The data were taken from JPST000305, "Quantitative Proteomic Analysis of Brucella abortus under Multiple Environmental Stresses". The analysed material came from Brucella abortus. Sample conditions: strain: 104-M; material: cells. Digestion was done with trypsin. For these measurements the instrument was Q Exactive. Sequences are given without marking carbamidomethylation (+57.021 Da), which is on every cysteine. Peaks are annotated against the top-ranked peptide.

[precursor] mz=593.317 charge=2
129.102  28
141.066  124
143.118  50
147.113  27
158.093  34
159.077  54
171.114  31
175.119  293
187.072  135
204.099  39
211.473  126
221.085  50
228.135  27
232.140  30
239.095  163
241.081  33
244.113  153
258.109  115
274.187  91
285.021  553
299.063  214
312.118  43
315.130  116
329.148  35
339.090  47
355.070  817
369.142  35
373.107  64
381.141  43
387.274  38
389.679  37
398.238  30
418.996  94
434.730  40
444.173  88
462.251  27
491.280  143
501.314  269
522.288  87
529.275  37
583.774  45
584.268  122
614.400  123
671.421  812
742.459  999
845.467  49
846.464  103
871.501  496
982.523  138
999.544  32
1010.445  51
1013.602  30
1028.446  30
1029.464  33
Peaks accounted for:
175.12	y1
274.19	y2
387.27	y3
501.31	y4
614.40	y5
671.42	y6
742.46	y7
871.50	y8
187.07	b2
315.13	b3
444.17	b4
158.09	y1-NH3
491.28	y9-H2O++
159.08	a2
143.12	internal-GI-CO
171.11	internal-GI
228.14	internal-IN
258.11	internal-QE
329.15	internal-QEA
398.24	internal-GINI
Putative peptide: ADQEAGINIVR [99%]
Modifications: none
Elemental formula: C49H84N16O18
Theoretical neutral mass: 1184.6149 Da
Matched intensity: 53%
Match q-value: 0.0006
Protein match: Chaperonin GroEL (groEL, P0CB35)
Precursor neutral mass: 1184.619 Da
Peptide ends: one end was not made by the enzyme